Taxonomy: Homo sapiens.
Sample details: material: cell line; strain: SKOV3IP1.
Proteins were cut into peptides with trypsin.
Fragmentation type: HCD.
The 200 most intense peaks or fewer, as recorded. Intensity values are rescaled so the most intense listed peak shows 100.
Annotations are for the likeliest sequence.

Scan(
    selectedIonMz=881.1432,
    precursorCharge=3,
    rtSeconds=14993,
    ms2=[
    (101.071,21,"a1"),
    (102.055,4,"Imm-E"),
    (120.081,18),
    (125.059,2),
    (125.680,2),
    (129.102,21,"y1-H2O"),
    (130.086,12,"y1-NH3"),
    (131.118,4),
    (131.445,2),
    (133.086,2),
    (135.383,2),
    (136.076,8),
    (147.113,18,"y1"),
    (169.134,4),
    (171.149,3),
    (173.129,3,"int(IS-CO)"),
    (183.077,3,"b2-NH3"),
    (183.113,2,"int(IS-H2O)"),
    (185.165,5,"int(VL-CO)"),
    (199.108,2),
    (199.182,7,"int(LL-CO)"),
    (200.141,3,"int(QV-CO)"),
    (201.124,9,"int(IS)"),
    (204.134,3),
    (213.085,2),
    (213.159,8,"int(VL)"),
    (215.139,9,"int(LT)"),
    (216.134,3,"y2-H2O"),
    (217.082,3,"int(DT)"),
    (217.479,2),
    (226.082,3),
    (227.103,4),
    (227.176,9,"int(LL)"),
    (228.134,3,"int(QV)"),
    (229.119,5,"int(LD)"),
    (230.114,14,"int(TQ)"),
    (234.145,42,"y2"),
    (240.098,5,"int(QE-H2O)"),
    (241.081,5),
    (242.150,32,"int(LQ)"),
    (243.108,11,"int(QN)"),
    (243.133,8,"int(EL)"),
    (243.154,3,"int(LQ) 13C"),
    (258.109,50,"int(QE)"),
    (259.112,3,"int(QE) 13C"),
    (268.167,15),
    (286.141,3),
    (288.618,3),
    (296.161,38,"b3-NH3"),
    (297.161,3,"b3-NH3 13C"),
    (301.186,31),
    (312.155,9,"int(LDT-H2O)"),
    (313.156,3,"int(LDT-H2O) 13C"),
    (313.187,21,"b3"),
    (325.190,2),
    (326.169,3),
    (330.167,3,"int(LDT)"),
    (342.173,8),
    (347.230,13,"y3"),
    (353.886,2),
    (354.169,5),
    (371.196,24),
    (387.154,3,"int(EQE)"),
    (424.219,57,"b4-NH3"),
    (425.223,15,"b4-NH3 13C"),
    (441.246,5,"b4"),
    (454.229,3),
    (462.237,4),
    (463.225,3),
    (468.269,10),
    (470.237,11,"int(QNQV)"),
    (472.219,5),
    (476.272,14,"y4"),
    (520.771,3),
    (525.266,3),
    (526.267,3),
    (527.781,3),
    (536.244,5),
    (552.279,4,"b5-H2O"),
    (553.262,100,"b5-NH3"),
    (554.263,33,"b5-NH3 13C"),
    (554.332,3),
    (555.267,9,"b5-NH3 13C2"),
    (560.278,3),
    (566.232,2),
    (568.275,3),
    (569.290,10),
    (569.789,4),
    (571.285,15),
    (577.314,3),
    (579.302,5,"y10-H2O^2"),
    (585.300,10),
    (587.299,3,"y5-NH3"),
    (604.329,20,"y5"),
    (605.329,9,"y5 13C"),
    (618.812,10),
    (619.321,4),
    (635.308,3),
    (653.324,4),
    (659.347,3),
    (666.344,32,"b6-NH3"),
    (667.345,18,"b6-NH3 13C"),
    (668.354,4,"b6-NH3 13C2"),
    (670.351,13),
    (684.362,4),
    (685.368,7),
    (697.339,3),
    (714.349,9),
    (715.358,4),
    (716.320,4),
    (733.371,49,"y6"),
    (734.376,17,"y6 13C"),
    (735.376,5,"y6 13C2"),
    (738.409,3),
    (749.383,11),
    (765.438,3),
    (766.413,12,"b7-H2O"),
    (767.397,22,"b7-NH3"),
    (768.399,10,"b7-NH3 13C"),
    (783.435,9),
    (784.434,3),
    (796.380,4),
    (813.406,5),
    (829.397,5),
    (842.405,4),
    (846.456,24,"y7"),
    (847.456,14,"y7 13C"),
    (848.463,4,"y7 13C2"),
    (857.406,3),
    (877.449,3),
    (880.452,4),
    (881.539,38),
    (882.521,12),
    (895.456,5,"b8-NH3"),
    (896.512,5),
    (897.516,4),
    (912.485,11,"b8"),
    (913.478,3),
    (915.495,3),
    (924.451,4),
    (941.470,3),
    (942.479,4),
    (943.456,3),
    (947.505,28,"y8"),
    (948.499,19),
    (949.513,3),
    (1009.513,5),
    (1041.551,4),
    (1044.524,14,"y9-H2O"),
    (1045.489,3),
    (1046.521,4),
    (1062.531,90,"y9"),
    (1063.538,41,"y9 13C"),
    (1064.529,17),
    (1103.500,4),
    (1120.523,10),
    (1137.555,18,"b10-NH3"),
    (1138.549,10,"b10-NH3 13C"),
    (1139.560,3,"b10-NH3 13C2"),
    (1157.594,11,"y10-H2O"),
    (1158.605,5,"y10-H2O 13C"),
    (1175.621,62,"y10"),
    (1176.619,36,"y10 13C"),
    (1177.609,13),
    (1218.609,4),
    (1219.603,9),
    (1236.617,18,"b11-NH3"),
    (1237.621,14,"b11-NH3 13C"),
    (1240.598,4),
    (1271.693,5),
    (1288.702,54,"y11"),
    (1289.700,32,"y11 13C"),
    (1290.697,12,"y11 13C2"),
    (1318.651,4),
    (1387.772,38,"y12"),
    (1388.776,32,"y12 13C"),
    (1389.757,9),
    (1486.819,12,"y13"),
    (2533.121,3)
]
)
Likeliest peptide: QALQELTQNQVVLLDTLEQEISK as its M+1 isotope
Estimated probability: 0.85
Modifications: none
Molecular formula: C114H194N30O41
Calculated mass: 2639.4018 Da
Cleavages seen: 16 of 22
From protein: Biogenesis of lysosome-related organelles complex 1 subunit 6 (BLOC1S6, Q9UL45)
Measured neutral mass: 2640.408 Da (M+1 peak)
Order not fixed by the main ion series: Q1-L3, E5-Q8, N9-Q10